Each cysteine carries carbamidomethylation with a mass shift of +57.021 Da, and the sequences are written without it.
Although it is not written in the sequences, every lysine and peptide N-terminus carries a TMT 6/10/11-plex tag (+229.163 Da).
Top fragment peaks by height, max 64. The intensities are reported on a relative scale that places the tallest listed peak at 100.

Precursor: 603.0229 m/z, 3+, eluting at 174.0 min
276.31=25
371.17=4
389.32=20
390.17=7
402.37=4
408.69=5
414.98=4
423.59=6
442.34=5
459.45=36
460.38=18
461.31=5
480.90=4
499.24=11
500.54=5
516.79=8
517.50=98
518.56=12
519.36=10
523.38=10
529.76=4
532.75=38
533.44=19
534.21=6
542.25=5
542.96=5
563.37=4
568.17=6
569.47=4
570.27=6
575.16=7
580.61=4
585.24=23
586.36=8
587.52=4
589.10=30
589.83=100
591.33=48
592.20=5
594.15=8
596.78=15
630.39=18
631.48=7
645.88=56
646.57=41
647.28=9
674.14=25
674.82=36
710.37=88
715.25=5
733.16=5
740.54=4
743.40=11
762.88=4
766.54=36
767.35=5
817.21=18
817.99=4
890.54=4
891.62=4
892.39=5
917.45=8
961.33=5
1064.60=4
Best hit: ATTETLAFLLGALTR (secure)
PTMs: only the fixed ones
Chemical formula: C79[13C]4H140N19[15N]O24
Calculated mass: 1806.0454 Da
Precursor mass error: +0.8 ppm
Share of listed intensity explained: 61%
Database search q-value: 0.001
Protein: Niemann-Pick type protein 1B (PAPYR_1949, A0ABQ8UVJ2)
Position in protein: 689-703
Protein's organism: Paratrimastix pyriformis
Termini: one end was not made by the enzyme
Order not fixed by the main ion series: A1-T2, T3-A7
Matched peaks: 276.31 (y2), 389.32 (y3), 390.17 (y3 13C), 402.37 (b2), 442.34 (y4-H2O), 459.45 (b7++), 499.24 (y5-H2O), 517.50 (y5), 518.56 (y5 13C), 532.75 (b8++), 589.83 (b9++), 630.39 (y6), 631.48 (y6 13C), 645.88 (b10++), 674.82 (b11++), 710.37 (b12++), 743.40 (y7), 766.54 (b13++), 817.21 (b14++), 890.54 (y8), 917.45 (b7), 1064.60 (b8)

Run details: Taxon: Paratrimastix pyriformis. Recorded for this sample: material: cells; tmt channels: differential centrifugation subcellular fractions (LOPIT). Cleavage enzyme: trypsin. Spectra were recorded on Orbitrap Fusion using CID fragmentation. Fragment m/z values are accurate only to about 0.5.